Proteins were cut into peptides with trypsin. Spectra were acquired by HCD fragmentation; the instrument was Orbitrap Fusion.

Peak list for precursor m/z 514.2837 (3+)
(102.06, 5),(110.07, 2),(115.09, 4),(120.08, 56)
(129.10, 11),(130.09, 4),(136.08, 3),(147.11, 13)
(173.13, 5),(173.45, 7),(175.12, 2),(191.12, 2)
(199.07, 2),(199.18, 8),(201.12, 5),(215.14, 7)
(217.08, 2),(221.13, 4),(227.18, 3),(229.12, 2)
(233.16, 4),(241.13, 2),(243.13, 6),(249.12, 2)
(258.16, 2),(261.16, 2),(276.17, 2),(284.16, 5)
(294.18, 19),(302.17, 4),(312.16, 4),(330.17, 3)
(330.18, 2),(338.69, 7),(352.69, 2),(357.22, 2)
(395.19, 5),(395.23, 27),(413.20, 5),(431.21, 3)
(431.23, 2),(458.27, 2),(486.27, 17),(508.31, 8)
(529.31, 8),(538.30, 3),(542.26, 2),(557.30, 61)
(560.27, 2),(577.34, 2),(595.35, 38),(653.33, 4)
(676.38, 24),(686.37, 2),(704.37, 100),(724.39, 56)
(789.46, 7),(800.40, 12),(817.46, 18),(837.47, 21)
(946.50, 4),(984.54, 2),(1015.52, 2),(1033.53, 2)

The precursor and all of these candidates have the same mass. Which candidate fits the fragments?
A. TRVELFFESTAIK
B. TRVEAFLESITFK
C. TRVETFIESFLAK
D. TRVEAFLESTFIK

Choose B, TRVEAFLESITFK. Matched b and y ion counts: 4 for A, 17 for B, 4 for C and 15 for D.

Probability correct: 0.99
Fragment assignments: 147.11 is y1, 294.18 is y2, 395.23 is y3, 508.31 is y4, 595.35 is y5, 724.39 is y6, 837.47 is y7, 984.54 is y8, 258.16 is b2, 357.22 is b3, 486.27 is b4, 557.30 is b5, 704.37 is b6, 352.69 is b6++, 817.46 is b7, 946.50 is b8, 1033.53 is b9, 129.10 is y1-H2O, 130.09 is y1-NH3, 276.17 is y2-H2O, 577.34 is y5-H2O, 241.13 is b2-NH3, 686.37 is b6-H2O, 1015.52 is b9-H2O, 458.27 is a4, 529.31 is a5, 676.38 is a6, 789.46 is a7, 173.13 is internal SI-CO, 199.07 is internal ES-H2O, 201.12 is internal SI, 215.14 is internal IT, 217.08 is internal ES, 221.13 is internal TF-CO, 229.12 is internal VE, 233.16 is internal FL-CO, 243.13 is internal LE, 249.12 is internal TF, 261.16 is internal FL, 284.16 is internal SIT-H2O, 302.17 is internal SIT, 312.16 is internal LES-H2O, 330.17 is internal LES, 431.21 is internal ESIT, 102.06 is imm(E), 120.08 is imm(F)